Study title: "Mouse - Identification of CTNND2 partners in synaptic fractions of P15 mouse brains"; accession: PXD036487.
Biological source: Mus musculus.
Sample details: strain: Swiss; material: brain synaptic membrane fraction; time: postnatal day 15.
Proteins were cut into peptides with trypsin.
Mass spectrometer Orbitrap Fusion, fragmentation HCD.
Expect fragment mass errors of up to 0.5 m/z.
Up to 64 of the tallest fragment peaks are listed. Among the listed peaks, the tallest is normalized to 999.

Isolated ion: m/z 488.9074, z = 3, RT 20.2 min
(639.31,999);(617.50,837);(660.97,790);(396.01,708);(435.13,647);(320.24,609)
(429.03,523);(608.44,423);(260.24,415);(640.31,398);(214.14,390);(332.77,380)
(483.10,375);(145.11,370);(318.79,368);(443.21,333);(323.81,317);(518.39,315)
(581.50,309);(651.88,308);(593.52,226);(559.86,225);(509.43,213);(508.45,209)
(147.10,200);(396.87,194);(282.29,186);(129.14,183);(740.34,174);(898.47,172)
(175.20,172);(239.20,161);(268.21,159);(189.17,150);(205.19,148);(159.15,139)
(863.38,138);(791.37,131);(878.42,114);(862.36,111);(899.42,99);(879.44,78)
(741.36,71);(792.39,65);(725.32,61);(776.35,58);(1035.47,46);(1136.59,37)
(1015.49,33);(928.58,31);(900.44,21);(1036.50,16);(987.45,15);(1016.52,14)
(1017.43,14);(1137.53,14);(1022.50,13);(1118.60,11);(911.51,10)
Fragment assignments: 205.19 [y2 +SV] | 443.21 [y4 +HT] | 639.31 [y6 +PV] | 320.24 [y6²⁺] | 740.34 [y7 +T] | 898.47 [y9 +SA] | 1035.47 [y10 +H] | 518.39 [y10²⁺] | 1136.59 [y11 +T] | 617.50 [y12²⁺ +P] | 660.97 [y13²⁺ +S] | 145.11 [b2 +GS] | 725.32 [b8] | 1022.50 [b11 +TPV] | 509.43 [y10-H2O²⁺] | 559.86 [y11-H2O²⁺] | 318.79 [b7-H2O²⁺] | 483.10 [precursor-H2O³⁺] | 640.31 [y6 iso1] | 741.36 [y7 iso1] | 899.42 [y9 iso1] | 1036.50 [y10 iso1] | 1137.53 [y11 iso1]
Best candidate: GSSPTHSATPVHTSV, confident
PTMs: none; Chemical formula: C61H97N19O23; Theoretical neutral mass: 1463.7005 Da; Precursor error: -0.1 ppm; Bond coverage: 9 of 14; Protein match: Phosphatidylinositol-3-phosphate phosphatase MTMR1 (Mtmr1, Q9Z2C4); Observed mass: 1463.700 Da; Order not shown by the fragments: G1-S2, S7-A8, P10-V11, H12-T13, S14-V15